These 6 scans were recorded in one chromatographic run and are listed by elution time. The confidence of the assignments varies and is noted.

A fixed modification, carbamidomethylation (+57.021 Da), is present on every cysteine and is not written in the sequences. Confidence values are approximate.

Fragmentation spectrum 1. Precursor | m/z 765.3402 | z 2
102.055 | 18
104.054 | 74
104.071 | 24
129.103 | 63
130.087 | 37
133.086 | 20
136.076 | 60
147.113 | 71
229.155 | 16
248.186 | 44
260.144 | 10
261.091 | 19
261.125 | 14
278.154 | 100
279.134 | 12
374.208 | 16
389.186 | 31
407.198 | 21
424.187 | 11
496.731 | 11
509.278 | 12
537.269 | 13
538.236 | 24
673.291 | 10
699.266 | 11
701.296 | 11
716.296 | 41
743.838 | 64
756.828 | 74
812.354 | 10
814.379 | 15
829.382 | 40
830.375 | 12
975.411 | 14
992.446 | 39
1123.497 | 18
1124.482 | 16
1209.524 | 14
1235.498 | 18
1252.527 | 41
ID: (+43.01)-TREGNDLYMEMK
How sure: likely, 80%
Annotation: 102.055: imm E; 104.054: imm M; 129.103: y1-H2O+; 130.087: y1-NH3+; 136.076: imm Y; 147.113: y1+; 260.144: y2-H2O+; 261.091: int. ME; 261.125: y2-NH3+; 278.154: y2+; 389.186: y3-H2O+; 407.198: y3+; 496.731: b8++; 538.236: y4+; 699.266: b6-NH3+; 701.296: y5+; 716.296: b6+; 756.828: precursor-NH3++; 812.354: b7-NH3+; 814.379: y6+; 829.382: b7+; 975.411: b8-NH3+; 992.446: b8+; 1123.497: b9+; 1235.498: b10-NH3+; 1252.527: b10+

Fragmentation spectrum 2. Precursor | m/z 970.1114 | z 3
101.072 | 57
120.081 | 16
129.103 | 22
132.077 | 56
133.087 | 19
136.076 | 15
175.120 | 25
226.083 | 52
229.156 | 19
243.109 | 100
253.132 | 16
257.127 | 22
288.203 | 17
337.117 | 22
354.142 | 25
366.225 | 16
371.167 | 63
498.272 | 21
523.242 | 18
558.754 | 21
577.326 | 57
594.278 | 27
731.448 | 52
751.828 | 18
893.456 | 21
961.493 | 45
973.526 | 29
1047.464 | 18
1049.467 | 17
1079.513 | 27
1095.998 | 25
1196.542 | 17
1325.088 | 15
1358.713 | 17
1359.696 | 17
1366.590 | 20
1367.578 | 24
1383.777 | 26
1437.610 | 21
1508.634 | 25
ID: NQQFEAANAAAAAAAAAGDDGETGSAPARPH
How sure: very likely, 90%
Annotation: 101.072: imm Q; 120.081: imm F; 226.083: b2-NH3+; 243.109: b2+; 253.132: y2+; 354.142: b3-NH3+; 371.167: b3+; 577.326: y5+; 893.456: y9+; 1079.513: y11+; 1095.998: y25++; 1325.088: y29-NH3++; 1366.590: y14+; 1437.610: y15+

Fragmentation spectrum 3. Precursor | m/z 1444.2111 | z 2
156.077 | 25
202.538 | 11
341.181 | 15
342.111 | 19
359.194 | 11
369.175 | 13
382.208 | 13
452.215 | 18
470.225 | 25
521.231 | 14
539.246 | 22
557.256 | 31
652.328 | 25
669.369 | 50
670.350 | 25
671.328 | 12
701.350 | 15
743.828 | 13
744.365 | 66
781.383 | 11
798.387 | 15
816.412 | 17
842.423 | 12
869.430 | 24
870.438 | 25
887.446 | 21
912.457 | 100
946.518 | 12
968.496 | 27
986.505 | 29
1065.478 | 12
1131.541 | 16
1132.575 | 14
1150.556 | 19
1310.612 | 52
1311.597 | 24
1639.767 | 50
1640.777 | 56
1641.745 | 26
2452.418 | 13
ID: EGSITSIQAVYVPADDLTDPAPATTFAH
How sure: very likely, 90%
Annotation: 156.077: y1+; 341.181: int. APAT; 359.194: int. GSIT; 369.175: b4-H2O+; 470.225: b5-H2O+; 557.256: b6-H2O+; 670.350: b7-H2O+; 744.365: y7+; 798.387: b8-H2O+; 816.412: b8+; 869.430: b9-H2O+; 870.438: b9-H2O+ isotope; 887.446: b9+; 912.457: y9+; 968.496: b10-H2O+; 986.505: b10+; 1639.767: y16+; 1640.777: y16+ isotope

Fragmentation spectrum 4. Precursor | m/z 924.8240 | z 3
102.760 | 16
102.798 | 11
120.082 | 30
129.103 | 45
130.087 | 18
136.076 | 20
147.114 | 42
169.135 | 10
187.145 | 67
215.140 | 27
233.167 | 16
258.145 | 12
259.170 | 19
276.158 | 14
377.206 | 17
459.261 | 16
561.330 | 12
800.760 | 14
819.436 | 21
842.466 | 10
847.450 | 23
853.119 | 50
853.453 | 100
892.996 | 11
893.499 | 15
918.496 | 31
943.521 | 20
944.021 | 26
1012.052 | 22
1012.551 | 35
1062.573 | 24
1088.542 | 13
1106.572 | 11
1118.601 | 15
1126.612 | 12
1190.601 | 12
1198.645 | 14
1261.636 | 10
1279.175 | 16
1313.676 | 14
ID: TITGFQTHTTPVLLATGDRAELATEK selected as M+1
How sure: near certain, 99%
Annotation: 120.082: imm F; 129.103: y1-H2O+; 130.087: y1-NH3+; 147.114: y1+; 187.145: a2+; 215.140: b2+; 258.145: y2-H2O+; 276.158: y2+; 377.206: y3+; 459.261: y8++; 561.330: y5+; 819.436: y23+++; 842.466: y16++; 853.119: y24+++; 853.453: y24+++ isotope; 892.996: y17++; 893.499: y17++ isotope; 918.496: precursor-H2O+++; 943.521: y18++; 944.021: y18++ isotope; 1012.052: y19++; 1012.551: y19++ isotope; 1062.573: y20++; 1088.542: b10+; 1126.612: y21++; 1190.601: y11+; 1261.636: y12+; 1279.175: y24++

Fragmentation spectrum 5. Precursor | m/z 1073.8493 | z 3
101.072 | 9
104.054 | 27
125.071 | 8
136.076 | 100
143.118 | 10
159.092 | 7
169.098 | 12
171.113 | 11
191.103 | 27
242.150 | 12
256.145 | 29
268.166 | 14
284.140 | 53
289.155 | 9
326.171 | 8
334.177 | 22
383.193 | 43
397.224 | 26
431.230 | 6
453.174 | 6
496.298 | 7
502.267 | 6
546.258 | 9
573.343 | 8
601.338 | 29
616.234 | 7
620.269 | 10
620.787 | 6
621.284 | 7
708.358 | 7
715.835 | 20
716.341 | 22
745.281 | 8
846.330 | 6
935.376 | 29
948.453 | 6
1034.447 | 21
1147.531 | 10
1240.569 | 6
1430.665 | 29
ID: GIYPAVDPLDSTSTMLQPWIVGEEHYETA
How sure: very likely, 90%
Annotation: 101.072: imm Q; 104.054: imm M; 136.076: imm Y; 143.118: a2+; 159.092: imm W; 169.098: int. PA; 171.113: b2+; 191.103: y2+; 242.150: int. LQ; 256.145: int. PW-CO; 268.166: int. PAV; 284.140: int. PW; 326.171: int. DPL; 334.177: b3+; 383.193: int. PAVD; 397.224: int. PWI; 431.230: b4+; 453.174: int. GEEH; 502.267: b5+; 573.343: a6+; 601.338: b6+; 620.269: y5+; 715.835: y12++; 716.341: y12++ isotope; 935.376: y8+; 1034.447: y9+; 1147.531: y10+; 1430.665: y12+

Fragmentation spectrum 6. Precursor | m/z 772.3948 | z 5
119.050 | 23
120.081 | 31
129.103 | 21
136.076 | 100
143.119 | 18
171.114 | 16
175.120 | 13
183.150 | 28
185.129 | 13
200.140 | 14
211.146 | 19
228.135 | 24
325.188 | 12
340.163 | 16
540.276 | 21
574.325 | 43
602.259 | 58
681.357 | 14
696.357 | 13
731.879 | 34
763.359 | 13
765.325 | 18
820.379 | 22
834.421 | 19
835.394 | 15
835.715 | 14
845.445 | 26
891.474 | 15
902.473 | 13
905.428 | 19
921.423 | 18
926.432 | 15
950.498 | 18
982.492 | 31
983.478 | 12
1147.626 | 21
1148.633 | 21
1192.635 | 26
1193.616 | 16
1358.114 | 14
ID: VAGGPLGEVSDPIYPGGQFDPLNLAEDPDTFAELKVK selected as M+2
How sure: very likely, 90%
Annotation: 120.081: imm F; 129.103: y1-H2O+; 136.076: imm Y; 143.119: a2+; 171.114: b2+; 183.150: int. PL-CO; 185.129: int. LA; 200.140: a3+; 211.146: int. PL; 228.135: b3+; 325.188: int. PLN; 340.163: int. PGGQ; 574.325: y10++; 602.259: int. PGGQFD; 681.357: b8+; 696.357: y12++; 731.879: y13++; 834.421: y23+++; 845.445: y15++; 950.498: y17++; 982.492: b11+; 1147.626: y10+; 1148.633: y10+ isotope; 1192.635: b13+; 1193.616: y22-H2O++

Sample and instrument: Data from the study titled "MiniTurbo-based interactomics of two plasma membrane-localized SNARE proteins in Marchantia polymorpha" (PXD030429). The sample was obtained from Marchantia polymorpha. Protease: trypsin. MS/MS on Q Exactive, fragmentation by HCD.